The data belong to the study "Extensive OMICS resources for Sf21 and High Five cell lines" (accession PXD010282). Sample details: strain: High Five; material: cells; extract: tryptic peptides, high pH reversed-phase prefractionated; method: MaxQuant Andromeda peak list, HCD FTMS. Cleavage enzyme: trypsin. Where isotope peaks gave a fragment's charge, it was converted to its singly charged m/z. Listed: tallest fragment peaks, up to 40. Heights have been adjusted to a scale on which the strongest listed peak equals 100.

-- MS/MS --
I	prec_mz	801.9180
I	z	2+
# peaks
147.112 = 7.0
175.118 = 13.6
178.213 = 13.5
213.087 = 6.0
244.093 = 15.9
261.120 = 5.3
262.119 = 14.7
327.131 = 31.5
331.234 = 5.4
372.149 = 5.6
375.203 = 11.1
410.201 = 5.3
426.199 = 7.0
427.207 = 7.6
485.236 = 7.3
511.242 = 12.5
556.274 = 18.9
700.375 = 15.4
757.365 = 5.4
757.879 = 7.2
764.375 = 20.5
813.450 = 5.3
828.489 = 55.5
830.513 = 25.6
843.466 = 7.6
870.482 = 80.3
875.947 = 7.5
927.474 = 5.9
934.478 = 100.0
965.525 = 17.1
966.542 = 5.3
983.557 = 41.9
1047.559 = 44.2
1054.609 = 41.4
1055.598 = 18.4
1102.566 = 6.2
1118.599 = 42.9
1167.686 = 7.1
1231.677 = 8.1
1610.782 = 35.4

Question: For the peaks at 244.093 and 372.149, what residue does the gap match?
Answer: Delta = 128.056; match: glutamine (Q) (residue mass 128.059).

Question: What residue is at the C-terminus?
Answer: Arginine, written R.

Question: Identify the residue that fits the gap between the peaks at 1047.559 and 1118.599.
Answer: The difference is 71.040, which corresponds to alanine (A), residue mass 71.037.

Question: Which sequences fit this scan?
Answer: GGEQLAIGISNLM(ox)QR, probability 0.99

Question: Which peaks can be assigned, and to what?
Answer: y_1 at 175.12 | y_6 at 764.38 | y_8 at 934.48 | y_9 at 1047.56 | y_10 at 1118.60 | y_11 at 1231.68 | b_3 at 244.09 | b_4 at 372.15 | b_5 at 485.24 | b_6 at 556.27 | y_6-CH4SO at 700.38 | y_8-CH4SO at 870.48 | y_9-CH4SO at 983.56 | y_11-CH4SO at 1167.69